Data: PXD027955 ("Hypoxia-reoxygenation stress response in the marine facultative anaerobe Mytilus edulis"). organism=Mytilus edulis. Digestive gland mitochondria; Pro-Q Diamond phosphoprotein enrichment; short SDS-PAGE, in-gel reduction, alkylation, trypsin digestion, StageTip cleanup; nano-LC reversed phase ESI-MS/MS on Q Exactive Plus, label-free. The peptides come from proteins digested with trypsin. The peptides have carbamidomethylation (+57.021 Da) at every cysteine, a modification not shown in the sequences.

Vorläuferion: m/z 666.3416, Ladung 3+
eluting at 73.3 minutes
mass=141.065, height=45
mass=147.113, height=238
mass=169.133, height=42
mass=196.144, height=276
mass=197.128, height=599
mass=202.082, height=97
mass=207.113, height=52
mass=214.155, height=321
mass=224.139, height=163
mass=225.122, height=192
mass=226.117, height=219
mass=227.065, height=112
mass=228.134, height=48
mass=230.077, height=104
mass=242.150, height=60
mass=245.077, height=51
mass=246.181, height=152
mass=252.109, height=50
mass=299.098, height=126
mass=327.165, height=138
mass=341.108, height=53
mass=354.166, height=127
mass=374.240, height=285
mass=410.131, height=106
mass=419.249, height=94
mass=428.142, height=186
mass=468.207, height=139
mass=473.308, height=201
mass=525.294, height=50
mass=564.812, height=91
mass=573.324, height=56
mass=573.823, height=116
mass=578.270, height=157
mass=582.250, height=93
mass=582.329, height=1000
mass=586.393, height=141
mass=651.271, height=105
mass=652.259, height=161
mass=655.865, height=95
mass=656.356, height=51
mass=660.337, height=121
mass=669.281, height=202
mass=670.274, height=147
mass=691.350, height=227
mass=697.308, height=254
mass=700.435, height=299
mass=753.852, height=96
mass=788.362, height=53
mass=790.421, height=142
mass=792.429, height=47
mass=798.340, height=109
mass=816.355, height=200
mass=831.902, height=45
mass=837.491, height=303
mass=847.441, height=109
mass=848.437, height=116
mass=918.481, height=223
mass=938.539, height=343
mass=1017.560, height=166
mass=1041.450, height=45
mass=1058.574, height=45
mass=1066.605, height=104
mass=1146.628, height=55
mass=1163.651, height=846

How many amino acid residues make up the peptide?
The peptide has 18 residues.

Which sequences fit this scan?
QLEDNSFPQTHNIVGAVK, 0.99

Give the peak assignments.
147.11	y1+
246.18	y2+
374.24	y4+
473.31	y5+
586.39	y6+
700.44	y7+
837.49	y8+
419.25	y8++
938.54	y9+
1066.61	y10+
1163.65	y11+
582.33	y11++
655.87	y12++
242.15	b2+
525.29	y10-NH3++
1146.63	y11-NH3+
573.32	y11-H2O++
224.14	b2-H2O+
225.12	b2-NH3+
354.17	b3-NH3+
468.21	b4-H2O+
582.25	b5-H2O+
669.28	b6-H2O+
670.27	b6-NH3+
816.36	b7-H2O+
697.31	b12-H2O++
753.85	b13-H2O++
831.90	b15-H2O++
214.16	a2+
660.34	prec-H2O+++
202.08	internal NS
226.12	internal PQ
227.07	internal ED-H2O
228.13	internal NI
230.08	internal DN
245.08	internal ED
252.11	internal HN
327.17	internal PQT
578.27	internal PQTHN
691.35	internal PQTHNI

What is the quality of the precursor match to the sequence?
The mass error is +0.8 ppm, as the calculated m/z is 666.3411.